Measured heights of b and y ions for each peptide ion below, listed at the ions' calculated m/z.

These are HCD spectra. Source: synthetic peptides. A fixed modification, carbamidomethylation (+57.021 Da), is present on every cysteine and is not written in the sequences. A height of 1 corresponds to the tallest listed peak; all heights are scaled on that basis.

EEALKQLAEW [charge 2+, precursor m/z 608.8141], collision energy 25
205.097	1.00 [y1]
259.092	0.15 [b2]
330.130	0.10 [b3]
334.140	0.22 [y2]
405.177	0.09 [y3]
443.214	0.06 [b4]
479.771	0.03 [y8^2]
506.769	0.04 [b9^2]
518.261	0.02 [y4]
646.320	0.05 [y5]
699.367	0.04 [b6]
774.414	0.26 [y6]
812.451	0.12 [b7]
883.488	0.30 [b8]
887.499	0.11 [y7]
958.536	0.24 [y8]
1012.531	0.49 [b9]

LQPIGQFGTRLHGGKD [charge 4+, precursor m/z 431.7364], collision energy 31
134.045	0.02 [y1]
242.150	0.35 [b2]
262.140	0.05 [y2]
319.161	0.04 [y3]
363.193	0.02 [y10^3]
376.183	0.16 [y4]
424.886	0.03 [y12^3]
442.241	0.02 [y8^2]
462.581	0.03 [y13^3]
470.752	0.18 [y9^2]
494.932	0.43 [y14^3]
509.308	0.02 [b5]
513.242	0.05 [y5]
544.286	0.26 [y10^2]
608.315	0.05 [y11^2]
626.326	0.01 [y6]
636.826	1.00 [y12^2]
693.368	0.37 [y13^2]
940.496	0.05 [y9]
1087.564	0.04 [y10]

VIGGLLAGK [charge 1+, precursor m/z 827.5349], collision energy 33
147.113	0.12 [y1]
204.134	0.27 [y2]
213.160	0.14 [b2]
275.171	0.75 [y3]
327.203	0.73 [b4]
388.255	0.99 [y4]
440.287	1.00 [b5]
501.340	0.16 [y5]
553.371	0.32 [b6]
558.361	0.18 [y6]
615.382	0.85 [y7]
624.408	0.14 [b7]
728.466	0.14 [y8]

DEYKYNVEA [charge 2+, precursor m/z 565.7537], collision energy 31
219.098	0.16 [y2]
245.077	0.69 [b2]
318.166	0.03 [y3]
407.174	0.09 [b6^2]
408.140	0.13 [b3]
456.709	0.04 [b7^2]
536.235	0.09 [b4]
595.272	0.01 [y5]
699.298	0.19 [b5]
723.367	0.10 [y6]
813.341	1.00 [b6]
886.430	0.19 [y7]
912.410	0.48 [b7]

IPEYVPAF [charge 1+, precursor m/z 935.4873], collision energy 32
211.144	0.21 [b2]
237.123	0.07 [y2]
334.176	0.74 [y3]
340.187	0.53 [b3]
433.245	0.13 [y4]
503.250	1.00 [b4]
602.318	0.55 [b5]
699.371	0.02 [b6]
770.408	0.02 [b7]

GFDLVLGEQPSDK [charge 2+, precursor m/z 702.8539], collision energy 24
147.113	0.02 [y1]
205.097	0.05 [b2]
262.140	0.02 [y2]
320.124	0.35 [b3]
349.172	0.02 [y3]
433.208	0.36 [b4]
446.225	0.38 [y4]
532.277	0.39 [b5]
574.283	0.09 [y5]
645.361	0.19 [b6]
702.382	0.21 [b7]
703.326	0.12 [y6]
760.347	0.94 [y7]
831.425	0.04 [b8]
873.431	1.00 [y8]
959.483	0.05 [b9]
972.500	0.32 [y9]
1085.584	0.05 [y10]
1200.611	0.06 [y11]

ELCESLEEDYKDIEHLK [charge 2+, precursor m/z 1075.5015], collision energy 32
147.113	0.14 [y1]
243.134	0.49 [b2]
260.197	0.50 [y2]
397.256	1.00 [y3]
403.165	0.77 [b3]
526.298	0.59 [y4]
532.207	0.22 [b4]
619.239	0.31 [b5]
639.382	0.67 [y5]
732.323	0.20 [b6]
754.409	0.63 [y6]
766.386	0.07 [y12^2]
809.902	0.34 [y13^2]
861.366	0.12 [b7]
874.423	0.12 [y14^2]
945.907	0.37 [b15^2]
954.438	0.49 [y15^2]
990.408	0.06 [b8]
1002.449	0.17 [b16^2]
1010.980	0.12 [y16^2]
1045.568	0.70 [y8]
1105.435	0.12 [b9]
1160.595	0.55 [y9]
1289.637	0.70 [y10]
1418.680	0.92 [y11]
1511.621	0.23 [b12]
1531.764	0.37 [y12]
1618.796	0.53 [y13]
1747.839	0.20 [y14]
1753.747	0.14 [b14]
1907.869	0.07 [y15]

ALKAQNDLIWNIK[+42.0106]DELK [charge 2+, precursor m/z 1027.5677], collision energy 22
260.197	0.11 [y2]
384.261	0.28 [b4]
389.239	0.36 [y3]
504.266	0.12 [y4]
674.372	0.33 [y5]
741.389	0.16 [b7]
854.473	0.30 [b8]
897.973	0.10 [b15^2]
901.499	0.42 [y7]
935.507	0.52 [y15^2]
954.515	0.12 [b16^2]
967.557	0.67 [b9]
1087.578	1.00 [y8]
1153.636	0.30 [b10]
1200.662	0.30 [y9]
1313.746	0.28 [y10]
1380.763	0.13 [b12]
1542.816	0.11 [y12]
1741.912	0.16 [y14]

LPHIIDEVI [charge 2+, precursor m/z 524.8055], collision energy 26
132.102	0.67 [y1]
211.144	0.03 [b2]
231.170	0.11 [y2]
348.203	0.06 [b3]
409.724	0.14 [b7^2]
459.258	0.11 [b8^2]
461.287	0.09 [b4]
574.371	0.08 [b5]
689.398	0.07 [b6]
818.441	1.00 [b7]
917.509	0.88 [b8]

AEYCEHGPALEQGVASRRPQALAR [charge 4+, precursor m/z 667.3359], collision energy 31
175.119	0.08 [y1]
201.087	0.21 [b2]
364.150	0.06 [b3]
470.608	0.19 [y13^3]
607.346	0.33 [y17^3]
626.354	1.00 [y18^3]
641.379	0.02 [y12^2]
655.389	0.06 [y6]
672.040	0.67 [y19^3]
705.408	0.06 [y13^2]
715.054	0.31 [y20^3]
768.398	0.38 [y21^3]
769.929	0.02 [y14^2]
790.282	0.06 [b6]
822.752	0.31 [y22^3]
831.408	0.04 [b23^3]
847.304	0.04 [b7]
910.516	0.06 [y17^2]
939.027	0.08 [y18^2]
1128.478	0.02 [b10]

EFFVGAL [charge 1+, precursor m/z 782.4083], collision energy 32
203.139	0.08 [y2]
260.160	0.12 [y3]
277.118	0.76 [b2]
359.229	0.18 [y4]
424.187	1.00 [b3]
506.297	0.08 [y5]
523.255	0.07 [b4]
580.277	0.11 [b5]
651.314	0.16 [b6]

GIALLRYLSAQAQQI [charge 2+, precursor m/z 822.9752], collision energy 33
132.102	0.07 [y1]
171.113	0.15 [b2]
242.150	1.00 [b3]
260.160	0.40 [y2]
355.234	0.11 [b4]
388.219	0.09 [y3]
450.787	0.02 [b8^2]
459.256	0.05 [y4]
468.318	0.02 [b5]
494.303	0.03 [b9^2]
529.821	0.03 [b10^2]
587.315	0.03 [y5]
593.851	0.06 [b11^2]
624.419	0.20 [b6]
629.369	0.10 [b12^2]
658.352	0.01 [y6]
693.399	0.01 [b13^2]
745.384	0.02 [y7]
757.428	0.06 [b14^2]
787.482	0.13 [b7]
900.567	0.54 [b8]
987.599	0.26 [b9]
1058.636	0.39 [b10]
1177.632	0.06 [y10]
1186.694	0.51 [b11]
1257.731	0.39 [b12]
1290.716	0.04 [y11]
1385.790	0.41 [b13]
1403.801	0.02 [y12]

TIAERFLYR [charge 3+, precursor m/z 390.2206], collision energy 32
175.119	0.14 [y1]
215.139	0.03 [b2]
338.182	0.05 [y2]
377.722	0.11 [y5^2]
442.243	0.04 [y6^2]
451.266	0.04 [y3]
477.761	1.00 [y7^2]
534.303	0.15 [y8^2]
598.335	0.09 [y4]

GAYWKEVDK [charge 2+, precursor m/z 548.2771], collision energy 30
129.066	0.14 [b2]
147.113	0.31 [y1]
262.140	0.26 [y2]
292.129	0.21 [b3]
361.208	0.15 [y3]
402.716	0.15 [y6^2]
478.208	0.10 [b4]
484.248	1.00 [y7^2]
490.251	0.32 [y4]
519.766	0.19 [y8^2]
606.303	0.01 [b5]
618.346	0.68 [y5]
735.346	0.15 [b6]
804.425	0.87 [y6]
834.414	0.10 [b7]
949.441	0.16 [b8]
967.488	0.32 [y7]